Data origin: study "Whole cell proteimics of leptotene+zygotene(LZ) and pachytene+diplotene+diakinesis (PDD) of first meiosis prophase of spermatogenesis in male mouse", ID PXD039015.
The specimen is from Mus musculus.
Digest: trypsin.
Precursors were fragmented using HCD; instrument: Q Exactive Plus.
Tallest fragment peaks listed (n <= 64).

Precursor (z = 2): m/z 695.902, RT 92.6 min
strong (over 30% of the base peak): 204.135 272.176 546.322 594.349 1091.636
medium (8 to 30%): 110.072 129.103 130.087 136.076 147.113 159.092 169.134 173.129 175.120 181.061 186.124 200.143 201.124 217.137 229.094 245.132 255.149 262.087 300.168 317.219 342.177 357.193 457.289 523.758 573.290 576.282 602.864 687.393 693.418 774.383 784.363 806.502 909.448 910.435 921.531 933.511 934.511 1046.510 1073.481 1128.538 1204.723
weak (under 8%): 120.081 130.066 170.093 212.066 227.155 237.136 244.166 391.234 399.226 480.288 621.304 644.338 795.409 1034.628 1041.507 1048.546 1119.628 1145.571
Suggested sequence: WIGLDLVHGKPR
P(correct): 99%
Close rivals: -
Modifications: none
Theoretical neutral mass: 1389.7881 Da
Explained intensity: 51%
Backbone bonds with an ion: 10 of 11
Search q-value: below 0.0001
Protein: T-complex protein 1 subunit alpha (Tcp1, P11983)
Location: 485-496
Species: Mus musculus
Measured neutral mass: 1389.789 Da
Order not fixed by the main ion series: G9-K10
Matched peaks: 175.120 -> y1, 272.176 -> y2, 457.289 -> y4, 594.349 -> y5, 693.418 -> y6, 806.502 -> y7, 921.531 -> y8, 1091.636 -> y10, 546.322 -> y10^2, 1204.723 -> y11, 602.864 -> y11^2, 300.168 -> b2, 357.193 -> b3, 934.511 -> b8, 1119.628 -> b10, 255.149 -> y2-NH3, 687.393 -> p-NH3^2, 186.124 -> int(GK), 237.136 -> int(VH), 399.226 -> int(IGLD), 110.072 -> immonium H, 159.092 -> immonium W